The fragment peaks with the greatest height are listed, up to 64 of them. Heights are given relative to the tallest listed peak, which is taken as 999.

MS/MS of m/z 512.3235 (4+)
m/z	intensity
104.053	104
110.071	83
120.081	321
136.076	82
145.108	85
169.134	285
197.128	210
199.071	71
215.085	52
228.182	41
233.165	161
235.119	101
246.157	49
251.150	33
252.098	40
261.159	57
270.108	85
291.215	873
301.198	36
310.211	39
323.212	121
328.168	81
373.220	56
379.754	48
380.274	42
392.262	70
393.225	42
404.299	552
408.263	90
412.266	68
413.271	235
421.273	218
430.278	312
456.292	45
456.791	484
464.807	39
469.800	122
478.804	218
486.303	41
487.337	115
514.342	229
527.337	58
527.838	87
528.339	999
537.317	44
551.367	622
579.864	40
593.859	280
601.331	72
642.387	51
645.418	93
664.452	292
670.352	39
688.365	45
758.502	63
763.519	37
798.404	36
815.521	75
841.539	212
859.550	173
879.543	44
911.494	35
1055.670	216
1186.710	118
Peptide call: (itraq4)-LK(itraq4)DLTPVMPVIFIK(itraq4)
Match confidence: 99%
Calculated mass: 2045.2688 Da; Precursor error: -1.9 ppm; Matched intensity: 71%; Backbone bonds with an ion: 11 of 13; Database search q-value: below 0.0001; Source protein: Dynein axonemal heavy chain 17 (Dnah17, Q69Z23); Protein positions: 4415-4428; Taxon: Mus musculus; Observed mass: 2045.265 Da; Order taken from the database: L1-D3
Peak identities: 291.215 y1, 404.299 y2, 551.367 y3, 664.452 y4, 763.519 y5, 645.418 b3, 323.212 b3++, 758.502 b4, 379.754 b4++, 859.550 b5, 430.278 b5++, 478.804 b6++, 1055.670 b7, 528.339 b7++, 1186.710 b8, 593.859 b8++, 642.387 b9++, 841.539 b5-H2O, 421.273 b5-H2O++, 469.800 b6-H2O++, 169.134 int(PV-CO), 197.128 int(PV), 233.165 int(IF-CO), 261.159 int(IF), 310.211 int(PVI), 328.168 int(PVM), 104.053 imm(M), 120.081 imm(F), 145.108 cleaved tag

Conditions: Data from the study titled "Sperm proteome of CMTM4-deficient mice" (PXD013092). Biological source: Mus musculus. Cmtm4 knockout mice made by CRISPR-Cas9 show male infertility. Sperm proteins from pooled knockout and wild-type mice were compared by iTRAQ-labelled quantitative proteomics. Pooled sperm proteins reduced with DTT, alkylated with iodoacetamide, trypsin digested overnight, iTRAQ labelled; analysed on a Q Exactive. Recorded for this sample: material: sperm; itraq mix: Cmtm4 knockout and wild type. Enzyme used for proteolysis: trypsin. Instrument for these spectra: Q Exactive.